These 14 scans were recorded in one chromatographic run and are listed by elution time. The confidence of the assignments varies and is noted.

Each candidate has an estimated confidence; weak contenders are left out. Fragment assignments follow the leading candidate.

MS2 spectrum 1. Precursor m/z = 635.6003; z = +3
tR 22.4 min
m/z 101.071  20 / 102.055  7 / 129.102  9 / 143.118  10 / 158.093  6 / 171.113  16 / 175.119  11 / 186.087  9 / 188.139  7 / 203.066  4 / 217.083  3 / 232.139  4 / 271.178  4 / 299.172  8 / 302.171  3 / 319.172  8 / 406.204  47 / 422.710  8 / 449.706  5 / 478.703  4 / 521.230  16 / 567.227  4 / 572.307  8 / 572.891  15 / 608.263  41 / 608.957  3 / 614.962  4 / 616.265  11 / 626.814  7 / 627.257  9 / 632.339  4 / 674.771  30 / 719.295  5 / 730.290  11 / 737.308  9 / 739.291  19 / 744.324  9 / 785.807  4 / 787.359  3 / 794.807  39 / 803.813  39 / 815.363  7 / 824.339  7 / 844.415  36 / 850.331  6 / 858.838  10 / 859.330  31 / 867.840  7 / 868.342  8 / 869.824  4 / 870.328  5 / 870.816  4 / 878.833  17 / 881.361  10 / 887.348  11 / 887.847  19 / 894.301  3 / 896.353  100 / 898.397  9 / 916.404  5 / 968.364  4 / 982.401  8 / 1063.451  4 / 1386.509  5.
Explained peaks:
101.071 → Q immonium
102.055 → E immonium
143.118 → a2
158.093 → y1-17
171.113 → b2
175.119 → y1
186.087 → GQ internal
203.066 → SD internal
217.083 → DT internal
232.139 → y2
271.178 → a3
299.172 → b3
319.172 → y3
406.204 → y4
521.230 → y5
608.263 → y6
674.771 → y13^2
719.295 → y7-18
730.290 → y14-18^2
737.308 → y7
739.291 → y14^2
794.807 → y15-18^2
803.813 → y15^2
824.339 → y8
858.838 → y16-18^2
859.330 → y16-17^2
867.840 → y16^2
868.342 → y16^2 isotope
881.361 → y9
887.348 → y17-18^2
887.847 → y17-17^2
896.353 → y17^2
982.401 → y10
1063.451 → b10-18
Top candidate: LGQEEGH[Carbamidomethyl]DTGSESDSSGR
Est. probability: 60%
Runners-up: LGQEEGHD[Carbamidomethyl]TGSESDSSGR (15%)
Localization is not certain.

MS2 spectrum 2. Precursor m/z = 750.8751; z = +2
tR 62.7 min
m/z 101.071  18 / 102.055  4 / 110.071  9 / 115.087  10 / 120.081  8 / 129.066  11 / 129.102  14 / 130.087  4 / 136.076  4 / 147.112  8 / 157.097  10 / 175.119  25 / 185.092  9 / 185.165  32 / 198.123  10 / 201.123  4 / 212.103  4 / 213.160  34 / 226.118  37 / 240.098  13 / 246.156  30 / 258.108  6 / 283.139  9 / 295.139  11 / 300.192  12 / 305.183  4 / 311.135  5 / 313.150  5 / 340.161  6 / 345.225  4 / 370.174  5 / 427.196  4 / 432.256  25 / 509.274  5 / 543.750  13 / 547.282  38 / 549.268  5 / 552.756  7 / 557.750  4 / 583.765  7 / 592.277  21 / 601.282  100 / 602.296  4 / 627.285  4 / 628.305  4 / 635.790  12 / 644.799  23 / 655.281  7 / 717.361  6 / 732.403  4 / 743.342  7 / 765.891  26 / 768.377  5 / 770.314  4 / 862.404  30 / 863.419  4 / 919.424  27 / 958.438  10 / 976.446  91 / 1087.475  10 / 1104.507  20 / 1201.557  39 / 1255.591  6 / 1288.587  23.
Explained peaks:
101.071 → Q immonium
157.097 → SP-28 internal
175.119 → y1
185.092 → SP internal
185.165 → a2
198.123 → PQ-28 internal
201.123 → LS internal
212.103 → GGP internal
213.160 → b2
226.118 → PQ internal
246.156 → y2
283.139 → PQG internal
295.139 → SPQ-18 internal
300.192 → b3
313.150 → SPQ internal
340.161 → PQGG internal
345.225 → y3
370.174 → SPQG internal
432.256 → y4
543.750 → y10-18^2
547.282 → y5
552.756 → y10^2
592.277 → y11-18^2
601.282 → y11^2
635.790 → y12-18^2
644.799 → y12^2
655.281 → PQGGPW[Dioxidation] internal
862.404 → y7
919.424 → y8
958.438 → y9-18
976.446 → y9
1087.475 → y10-17
1104.507 → y10
1201.557 → y11
1255.591 → b12
1288.587 → y12
Top candidate: VLSPQGGPW[Dioxidation]DSVAR
Est. probability: 85%
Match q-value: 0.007

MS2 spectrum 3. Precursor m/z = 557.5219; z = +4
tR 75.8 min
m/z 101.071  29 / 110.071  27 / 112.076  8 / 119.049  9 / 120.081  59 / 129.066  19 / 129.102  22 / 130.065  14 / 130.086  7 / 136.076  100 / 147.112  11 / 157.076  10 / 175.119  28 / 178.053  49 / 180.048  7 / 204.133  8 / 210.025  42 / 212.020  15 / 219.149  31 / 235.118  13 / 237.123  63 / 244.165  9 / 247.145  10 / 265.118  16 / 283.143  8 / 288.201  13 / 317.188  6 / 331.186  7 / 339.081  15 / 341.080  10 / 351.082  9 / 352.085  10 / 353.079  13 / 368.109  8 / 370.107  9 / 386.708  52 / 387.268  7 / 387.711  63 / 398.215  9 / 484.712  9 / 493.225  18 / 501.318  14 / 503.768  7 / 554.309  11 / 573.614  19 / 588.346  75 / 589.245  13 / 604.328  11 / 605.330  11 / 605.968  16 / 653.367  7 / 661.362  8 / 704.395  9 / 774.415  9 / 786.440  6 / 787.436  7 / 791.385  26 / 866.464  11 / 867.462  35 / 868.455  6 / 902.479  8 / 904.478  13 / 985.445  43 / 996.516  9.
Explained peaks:
101.071 → Q immonium
110.071 → H immonium
120.081 → F immonium
129.102 → y1-18
130.086 → y1-17
136.076 → Y immonium
147.112 → y1
204.133 → y2
237.123 → a2
265.118 → b2
398.215 → y4
554.309 → y5
573.614 → y16^3
605.968 → y17^3
653.367 → y6
791.385 → y15^2
996.516 → y10
Top candidate: TYFPHFDVSHGSAQVK[Formyl]GHGK
Est. probability: 70%

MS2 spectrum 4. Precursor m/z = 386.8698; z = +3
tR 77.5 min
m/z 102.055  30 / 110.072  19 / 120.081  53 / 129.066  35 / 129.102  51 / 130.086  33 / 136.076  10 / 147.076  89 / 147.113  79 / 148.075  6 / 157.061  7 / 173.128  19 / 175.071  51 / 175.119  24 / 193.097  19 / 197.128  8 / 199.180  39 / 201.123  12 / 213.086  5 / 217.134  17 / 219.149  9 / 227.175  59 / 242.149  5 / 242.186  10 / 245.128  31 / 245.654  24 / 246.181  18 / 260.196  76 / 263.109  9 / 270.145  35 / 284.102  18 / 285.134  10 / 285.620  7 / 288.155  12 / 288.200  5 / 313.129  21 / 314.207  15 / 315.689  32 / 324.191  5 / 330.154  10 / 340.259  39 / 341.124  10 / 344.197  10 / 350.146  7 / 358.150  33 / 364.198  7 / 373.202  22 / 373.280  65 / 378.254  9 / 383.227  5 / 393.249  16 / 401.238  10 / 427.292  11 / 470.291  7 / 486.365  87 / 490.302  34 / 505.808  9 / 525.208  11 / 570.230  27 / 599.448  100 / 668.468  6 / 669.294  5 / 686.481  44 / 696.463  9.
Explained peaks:
110.072 → H immonium
120.081 → F immonium
129.102 → y1-18
130.086 → y1-17
136.076 → Y immonium
147.113 → y1
197.128 → y3^2
245.654 → y4^2
246.181 → y2
285.620 → b4^2
330.154 → a2
344.197 → VPF internal
358.150 → b2
393.249 → y3
490.302 → y4
570.230 → b4
669.294 → b5
Top candidate: YH[Carbamidomethyl]PDVPFVK
Est. probability: 50%
Runners-up: [Carbamidomethyl]-YHPDVPFVK (20%)
Localization is not certain.

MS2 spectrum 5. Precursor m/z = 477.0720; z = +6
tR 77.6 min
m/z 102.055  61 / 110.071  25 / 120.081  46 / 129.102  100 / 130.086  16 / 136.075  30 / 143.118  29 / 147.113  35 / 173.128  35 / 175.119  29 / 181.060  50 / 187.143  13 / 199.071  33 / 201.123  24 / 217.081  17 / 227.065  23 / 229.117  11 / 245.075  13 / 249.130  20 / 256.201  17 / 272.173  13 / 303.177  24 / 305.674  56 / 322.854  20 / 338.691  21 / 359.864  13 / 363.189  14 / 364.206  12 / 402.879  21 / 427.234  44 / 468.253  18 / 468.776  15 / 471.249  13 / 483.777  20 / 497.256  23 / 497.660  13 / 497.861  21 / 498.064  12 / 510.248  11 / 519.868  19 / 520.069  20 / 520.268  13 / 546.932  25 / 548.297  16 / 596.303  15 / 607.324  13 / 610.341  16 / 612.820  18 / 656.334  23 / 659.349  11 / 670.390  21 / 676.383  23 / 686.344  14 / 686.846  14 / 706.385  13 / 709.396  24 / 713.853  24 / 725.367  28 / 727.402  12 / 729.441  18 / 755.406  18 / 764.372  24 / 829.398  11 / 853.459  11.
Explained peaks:
102.055 → a1
110.071 → H immonium
120.081 → F immonium
175.119 → y1
217.081 → a2
227.065 → b2-18
245.075 → b2
249.130 → y3^2
303.177 → y2
305.674 → y4^2
322.854 → y7^3
363.189 → y5^2
427.234 → y6^2
483.777 → y7^2
497.256 → y3
548.297 → y8^2
610.341 → y4
612.820 → y9^2
713.853 → y11^2
725.367 → y5
764.372 → y12^2
853.459 → y6
Top candidate: EDESIRPFKVETSDEEIKDLH[Carbamidomethyl]QR
Est. probability: 90%
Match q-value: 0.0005

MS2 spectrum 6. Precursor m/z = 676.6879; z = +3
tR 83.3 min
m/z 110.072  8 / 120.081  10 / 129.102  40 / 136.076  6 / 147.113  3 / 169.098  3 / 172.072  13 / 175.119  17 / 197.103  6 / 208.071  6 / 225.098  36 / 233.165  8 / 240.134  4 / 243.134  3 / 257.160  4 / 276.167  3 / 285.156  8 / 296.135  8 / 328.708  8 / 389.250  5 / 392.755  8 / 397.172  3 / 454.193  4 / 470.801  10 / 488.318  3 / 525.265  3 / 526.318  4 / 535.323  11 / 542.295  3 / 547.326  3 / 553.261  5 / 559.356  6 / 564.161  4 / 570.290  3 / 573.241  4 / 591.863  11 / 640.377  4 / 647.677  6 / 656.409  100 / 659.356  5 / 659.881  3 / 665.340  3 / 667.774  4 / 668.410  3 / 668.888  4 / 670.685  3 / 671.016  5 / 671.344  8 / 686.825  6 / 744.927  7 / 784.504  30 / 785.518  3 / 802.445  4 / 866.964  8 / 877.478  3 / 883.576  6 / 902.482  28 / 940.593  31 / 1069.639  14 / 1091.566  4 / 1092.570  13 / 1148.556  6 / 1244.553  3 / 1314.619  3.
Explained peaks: none
Top candidate: no reliable match

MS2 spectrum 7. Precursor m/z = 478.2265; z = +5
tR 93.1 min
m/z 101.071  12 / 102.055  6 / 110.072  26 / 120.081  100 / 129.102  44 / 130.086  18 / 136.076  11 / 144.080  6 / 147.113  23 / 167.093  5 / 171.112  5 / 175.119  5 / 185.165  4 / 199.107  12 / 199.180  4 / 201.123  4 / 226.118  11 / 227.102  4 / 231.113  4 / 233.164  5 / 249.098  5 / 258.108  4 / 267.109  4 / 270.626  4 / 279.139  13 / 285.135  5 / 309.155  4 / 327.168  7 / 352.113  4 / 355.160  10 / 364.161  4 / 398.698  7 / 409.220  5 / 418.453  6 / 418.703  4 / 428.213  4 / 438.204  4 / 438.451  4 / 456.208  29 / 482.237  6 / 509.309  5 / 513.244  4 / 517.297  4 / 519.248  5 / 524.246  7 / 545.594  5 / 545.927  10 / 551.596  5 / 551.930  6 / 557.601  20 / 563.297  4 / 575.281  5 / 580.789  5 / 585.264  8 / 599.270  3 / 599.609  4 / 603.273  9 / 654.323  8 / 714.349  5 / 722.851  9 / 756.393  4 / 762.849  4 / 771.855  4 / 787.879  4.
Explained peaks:
101.071 → Q immonium
102.055 → E immonium
110.072 → H immonium
120.081 → F immonium
129.102 → y1-18
130.086 → y1-17
147.113 → y1
171.112 → a2
199.107 → b2
226.118 → PQ internal
227.102 → PE internal
249.098 → EH-18 internal
258.108 → QE internal
267.109 → EH internal
285.135 → HF internal
309.155 → b3-18
327.168 → b3
355.160 → PQE internal
364.161 → PEH internal
409.220 → y6^2
428.213 → a4
456.208 → b4
482.237 → y11^3
509.309 → y4
513.244 → HFLD internal
524.246 → y8^2
557.601 → y13^3
575.281 → a5
580.789 → y9^2
585.264 → b5-18
603.273 → b5
654.323 → y10^2
722.851 → y11^2
Top candidate: TPQEFNPEHFLDDNH[Carbamidomethyl]SFKK
Est. probability: 65%

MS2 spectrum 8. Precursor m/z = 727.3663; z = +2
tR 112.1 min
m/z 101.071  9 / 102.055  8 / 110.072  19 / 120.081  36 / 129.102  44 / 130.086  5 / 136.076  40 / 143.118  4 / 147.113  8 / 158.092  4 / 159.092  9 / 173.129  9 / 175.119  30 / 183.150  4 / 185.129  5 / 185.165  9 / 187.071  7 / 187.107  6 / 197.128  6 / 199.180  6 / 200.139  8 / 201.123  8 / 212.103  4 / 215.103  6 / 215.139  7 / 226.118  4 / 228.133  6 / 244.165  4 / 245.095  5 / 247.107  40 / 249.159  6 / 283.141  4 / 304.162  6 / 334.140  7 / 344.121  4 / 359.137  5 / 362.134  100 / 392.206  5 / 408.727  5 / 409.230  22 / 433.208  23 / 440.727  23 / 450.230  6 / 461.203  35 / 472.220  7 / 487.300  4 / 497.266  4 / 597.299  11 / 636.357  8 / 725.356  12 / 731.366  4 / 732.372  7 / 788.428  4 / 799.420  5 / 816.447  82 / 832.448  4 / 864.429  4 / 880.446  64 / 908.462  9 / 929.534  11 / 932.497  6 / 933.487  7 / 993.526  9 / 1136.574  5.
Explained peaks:
110.072 → H immonium
120.081 → F immonium
158.092 → y1-17
175.119 → y1
187.071 → AD internal
187.107 → DV-28 internal
200.139 → NL-28 internal
215.103 → DV internal
228.133 → NL internal
245.095 → PM[Oxidation] internal
247.107 → b2
334.140 → a3
344.121 → b3-18
359.137 → PM[Oxidation]N internal
362.134 → b3
408.727 → y7-64^2
409.230 → y3
433.208 → a4
440.727 → y7^2
461.203 → b4
472.220 → IPM[Oxidation]N internal
497.266 → y8^2
636.357 → y5
816.447 → y7-64
880.446 → y7
929.534 → y8-64
993.526 → y8
Top candidate: [Formyl]-FADVIPM[Oxidation]NLPHR
Est. probability: 60%
Runners-up: [Formyl]-FADVIP[Oxidation]MNLPHR (25%)
Localization is not certain.

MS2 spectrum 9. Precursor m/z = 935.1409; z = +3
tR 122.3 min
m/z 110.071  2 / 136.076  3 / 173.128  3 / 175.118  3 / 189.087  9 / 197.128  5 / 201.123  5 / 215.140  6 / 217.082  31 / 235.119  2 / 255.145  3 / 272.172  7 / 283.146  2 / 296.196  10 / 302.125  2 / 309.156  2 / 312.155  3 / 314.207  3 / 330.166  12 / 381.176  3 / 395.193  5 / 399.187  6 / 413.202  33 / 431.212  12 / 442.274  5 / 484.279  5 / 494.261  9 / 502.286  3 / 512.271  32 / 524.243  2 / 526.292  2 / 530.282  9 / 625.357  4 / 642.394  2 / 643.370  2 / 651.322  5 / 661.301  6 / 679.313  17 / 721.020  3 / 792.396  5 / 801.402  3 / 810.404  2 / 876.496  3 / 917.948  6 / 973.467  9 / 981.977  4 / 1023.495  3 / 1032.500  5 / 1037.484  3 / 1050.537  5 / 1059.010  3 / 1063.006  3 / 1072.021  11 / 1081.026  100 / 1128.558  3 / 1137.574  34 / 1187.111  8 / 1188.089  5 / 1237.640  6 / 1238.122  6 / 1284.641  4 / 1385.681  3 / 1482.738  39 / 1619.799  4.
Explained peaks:
110.071 → H immonium
173.128 → TV-28 internal
175.118 → y1
189.087 → a2
197.128 → LT-18 internal
201.123 → TV internal
215.140 → LT internal
217.082 → b2
235.119 → HP internal
255.145 → y2-17
272.172 → y2
296.196 → LTV-18 internal
312.155 → b3-18
314.207 → LTV internal
330.166 → b3
413.202 → b4-18
431.212 → b4
442.274 → y4
502.286 → a5
512.271 → b5-18
530.282 → b5
625.357 → b6-18
642.394 → y6
643.370 → b6
801.402 → y14-18^2
810.404 → y14^2
876.496 → y8
917.948 → y17^2
973.467 → y18-17^2
981.977 → y18^2
1023.495 → y19-18^2
1032.500 → y19^2
1050.537 → y9
1072.021 → y20-18^2
1081.026 → y20^2
1128.558 → y21-18^2
1137.574 → y10
1187.111 → y22^2
1237.640 → y23^2
1284.641 → y11
1385.681 → y12
1482.738 → y13
1619.799 → y14
Top candidate: SELTVIPTQGGTHPTFSC[Propionamide]SFSLGLPR
Est. probability: 90%
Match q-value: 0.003

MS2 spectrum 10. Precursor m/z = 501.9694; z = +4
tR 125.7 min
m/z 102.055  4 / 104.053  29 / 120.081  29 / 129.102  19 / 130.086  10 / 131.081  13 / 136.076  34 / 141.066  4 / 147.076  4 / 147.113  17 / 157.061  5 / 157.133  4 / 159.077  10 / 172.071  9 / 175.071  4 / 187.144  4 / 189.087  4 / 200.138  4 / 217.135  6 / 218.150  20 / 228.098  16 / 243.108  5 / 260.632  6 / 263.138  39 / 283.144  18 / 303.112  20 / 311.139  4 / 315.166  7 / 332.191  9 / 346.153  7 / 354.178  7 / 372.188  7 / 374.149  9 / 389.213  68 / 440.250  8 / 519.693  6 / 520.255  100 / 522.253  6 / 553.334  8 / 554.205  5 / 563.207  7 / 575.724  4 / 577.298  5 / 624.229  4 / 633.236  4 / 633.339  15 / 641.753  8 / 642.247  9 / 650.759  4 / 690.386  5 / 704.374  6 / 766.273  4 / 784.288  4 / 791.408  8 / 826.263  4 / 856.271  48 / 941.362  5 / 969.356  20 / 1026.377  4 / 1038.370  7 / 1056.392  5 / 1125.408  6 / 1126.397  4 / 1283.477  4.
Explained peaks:
104.053 → M immonium
120.081 → F immonium
129.102 → y1-18
130.086 → y1-17
131.081 → SA-28 internal
136.076 → Y immonium
141.066 → SA-18 internal
147.076 → SS-28 internal
147.113 → y1
157.061 → SS-18 internal
159.077 → SA internal
172.071 → GN internal
175.071 → SS internal
200.138 → y2-18
218.150 → y2
243.108 → GNA internal
260.632 → y5^2
283.144 → a2
303.112 → MGN internal
311.139 → b2
315.166 → y3-17
332.191 → y3
372.188 → y4-17
374.149 → MGNA internal
389.213 → y4
520.255 → y5
633.339 → y6
704.374 → y7
791.408 → y8
856.271 → b7
941.362 → a8
969.356 → b8
1038.370 → b9-18
1056.392 → b9
1125.408 → b10-18
1283.477 → b12-18
Top candidate: YFDSFGDLSSASAIMGNAK with an aluminium ion in place of three protons (+23.958 Da) (unlocalised)
Est. probability: 90%

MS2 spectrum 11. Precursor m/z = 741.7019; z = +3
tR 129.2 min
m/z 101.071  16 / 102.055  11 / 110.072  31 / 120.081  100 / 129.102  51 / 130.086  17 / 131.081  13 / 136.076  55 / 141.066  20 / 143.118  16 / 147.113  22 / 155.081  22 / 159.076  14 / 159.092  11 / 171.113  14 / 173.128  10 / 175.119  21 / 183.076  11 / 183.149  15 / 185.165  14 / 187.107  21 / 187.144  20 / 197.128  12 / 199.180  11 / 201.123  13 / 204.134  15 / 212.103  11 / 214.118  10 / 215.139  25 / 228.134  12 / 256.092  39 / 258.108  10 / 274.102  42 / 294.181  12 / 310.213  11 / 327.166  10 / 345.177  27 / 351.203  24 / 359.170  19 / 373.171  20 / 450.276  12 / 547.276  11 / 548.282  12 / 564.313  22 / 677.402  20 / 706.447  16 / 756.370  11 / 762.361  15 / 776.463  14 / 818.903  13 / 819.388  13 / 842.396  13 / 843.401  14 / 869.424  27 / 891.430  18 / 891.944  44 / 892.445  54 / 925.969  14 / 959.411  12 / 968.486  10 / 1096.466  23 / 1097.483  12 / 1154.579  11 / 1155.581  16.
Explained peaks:
101.071 → Q immonium
110.072 → H immonium
120.081 → F immonium
129.102 → y1-18
130.086 → y1-17
131.081 → a2
136.076 → Y immonium
141.066 → b2-18
147.113 → y1
159.076 → b2
173.128 → TV-28 internal
187.144 → IT-28 internal
197.128 → IT-18 internal
201.123 → TV internal
215.139 → IT internal
228.134 → LN internal
256.092 → b3-18
274.102 → b3
294.181 → y2
345.177 → a4
373.171 → b4
762.361 → y12^2
818.903 → y13^2
869.424 → y14^2
925.969 → y15^2
959.411 → y7
1096.466 → y8
Top candidate: GTDVITLLNTVHYDSD[Carbamidomethyl]QFK
Est. probability: 35%
Runners-up: GTDVITLLNTVHYD[Carbamidomethyl]SDQFK (30%)
Localization is not certain.

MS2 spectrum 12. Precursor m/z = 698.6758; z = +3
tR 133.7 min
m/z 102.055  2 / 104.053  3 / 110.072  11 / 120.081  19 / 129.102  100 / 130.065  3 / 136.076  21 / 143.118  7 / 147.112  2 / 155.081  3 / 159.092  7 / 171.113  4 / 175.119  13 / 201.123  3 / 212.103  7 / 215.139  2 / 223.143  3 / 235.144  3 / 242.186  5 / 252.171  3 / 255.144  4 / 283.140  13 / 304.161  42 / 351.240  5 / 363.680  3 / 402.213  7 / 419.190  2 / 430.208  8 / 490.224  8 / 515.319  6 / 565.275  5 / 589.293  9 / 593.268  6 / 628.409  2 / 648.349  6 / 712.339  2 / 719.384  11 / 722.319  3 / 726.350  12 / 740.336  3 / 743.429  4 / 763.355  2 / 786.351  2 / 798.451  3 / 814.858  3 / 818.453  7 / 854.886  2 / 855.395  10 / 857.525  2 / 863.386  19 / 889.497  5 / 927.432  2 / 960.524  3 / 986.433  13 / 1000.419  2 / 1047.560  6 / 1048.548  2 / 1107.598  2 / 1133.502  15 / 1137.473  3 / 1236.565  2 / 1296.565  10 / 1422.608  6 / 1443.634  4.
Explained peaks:
102.055 → E immonium
104.053 → M immonium
110.072 → H immonium
120.081 → F immonium
136.076 → Y immonium
143.118 → VA-28 internal
155.081 → PG internal
171.113 → VA internal
175.119 → y1
212.103 → PGG internal
223.143 → b2-18
242.186 → LK internal
283.140 → PGGA internal
304.161 → y2
351.240 → b3-18
363.680 → y6^2
419.190 → y3
430.208 → PGGAF internal
490.224 → y4
589.293 → y5
593.268 → PGGAFY internal
722.319 → y11^2
726.350 → y6
786.351 → y13^2
798.451 → b8
814.858 → y14^2
855.395 → y7
863.386 → y15^2
927.432 → y16^2
986.433 → y8
1133.502 → y9
1296.565 → y10
1443.634 → y11
Top candidate: [Formyl]-VLKPGGAFYFMEHVADER
Est. probability: 80%

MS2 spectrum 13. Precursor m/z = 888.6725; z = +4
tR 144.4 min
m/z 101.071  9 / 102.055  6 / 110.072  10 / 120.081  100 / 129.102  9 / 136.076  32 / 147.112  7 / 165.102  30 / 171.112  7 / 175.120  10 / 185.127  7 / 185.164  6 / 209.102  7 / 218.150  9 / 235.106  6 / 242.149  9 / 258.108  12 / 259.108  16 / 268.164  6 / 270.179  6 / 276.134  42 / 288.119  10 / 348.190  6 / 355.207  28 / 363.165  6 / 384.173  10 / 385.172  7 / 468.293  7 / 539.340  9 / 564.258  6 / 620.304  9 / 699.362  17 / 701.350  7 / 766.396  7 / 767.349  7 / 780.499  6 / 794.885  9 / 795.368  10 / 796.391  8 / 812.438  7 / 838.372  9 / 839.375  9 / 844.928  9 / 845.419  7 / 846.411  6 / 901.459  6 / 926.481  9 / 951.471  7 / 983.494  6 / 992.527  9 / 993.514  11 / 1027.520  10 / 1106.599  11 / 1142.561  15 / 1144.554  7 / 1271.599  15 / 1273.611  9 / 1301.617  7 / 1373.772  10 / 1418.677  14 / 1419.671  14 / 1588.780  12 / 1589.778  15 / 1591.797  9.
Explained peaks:
101.071 → Q immonium
102.055 → E immonium
110.072 → H immonium
120.081 → F immonium
129.102 → y1-18
136.076 → Y immonium
147.112 → y1
171.112 → AV internal
185.127 → AL internal
209.102 → HA internal
218.150 → y2
235.106 → AY internal
242.149 → LQ internal
258.108 → QE internal
259.108 → b2-17
270.179 → LVG internal
276.134 → b2
288.119 → EAS internal
348.190 → AYL internal
355.207 → y3
363.165 → b3
468.293 → y4
539.340 → y5
620.304 → b6
699.362 → y6
766.396 → y13^2
767.349 → b7
794.885 → y14^2
812.438 → y7
838.372 → b8
839.375 → b8 isotope
926.481 → y8
951.471 → b9
1027.520 → y9
1142.561 → y10
1271.599 → y11
1418.677 → y12
1419.671 → y12 isotope
1588.780 → y14
1589.778 → y14 isotope
Top candidate: FQSSAVM[Oxidation]ALQEASEAYLVGLFEDTNLC[Carbamidomethyl]AIHAK with a sodium ion in place of a proton (+21.982 Da) (unlocalised)
Est. probability: 90%

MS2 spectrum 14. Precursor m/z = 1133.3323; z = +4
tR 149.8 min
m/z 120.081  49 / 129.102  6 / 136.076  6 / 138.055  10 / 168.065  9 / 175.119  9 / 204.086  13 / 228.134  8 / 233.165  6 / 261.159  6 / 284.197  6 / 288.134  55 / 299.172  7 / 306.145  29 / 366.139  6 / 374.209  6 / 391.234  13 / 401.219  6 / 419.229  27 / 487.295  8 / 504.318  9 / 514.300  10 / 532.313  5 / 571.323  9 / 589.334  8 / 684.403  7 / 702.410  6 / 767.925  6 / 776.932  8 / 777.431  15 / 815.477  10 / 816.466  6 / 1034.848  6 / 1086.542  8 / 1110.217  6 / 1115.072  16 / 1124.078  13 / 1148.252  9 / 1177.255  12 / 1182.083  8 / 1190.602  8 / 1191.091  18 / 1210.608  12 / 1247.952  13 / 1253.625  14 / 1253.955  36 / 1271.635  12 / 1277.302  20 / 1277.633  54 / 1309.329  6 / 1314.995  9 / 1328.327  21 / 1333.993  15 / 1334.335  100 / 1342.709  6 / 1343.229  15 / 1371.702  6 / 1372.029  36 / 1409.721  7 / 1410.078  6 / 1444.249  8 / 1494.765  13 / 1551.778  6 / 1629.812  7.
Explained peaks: none
Top candidate: unassigned

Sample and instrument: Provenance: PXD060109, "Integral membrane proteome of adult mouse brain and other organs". The analysed material came from Mus musculus. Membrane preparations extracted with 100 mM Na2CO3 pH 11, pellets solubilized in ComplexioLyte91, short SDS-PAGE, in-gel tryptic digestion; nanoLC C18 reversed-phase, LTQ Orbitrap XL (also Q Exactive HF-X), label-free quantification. Sample conditions: genotype: wild type; material: lung; extract: integral membrane fraction (carbonate-extracted); time: adult. Digest: trypsin.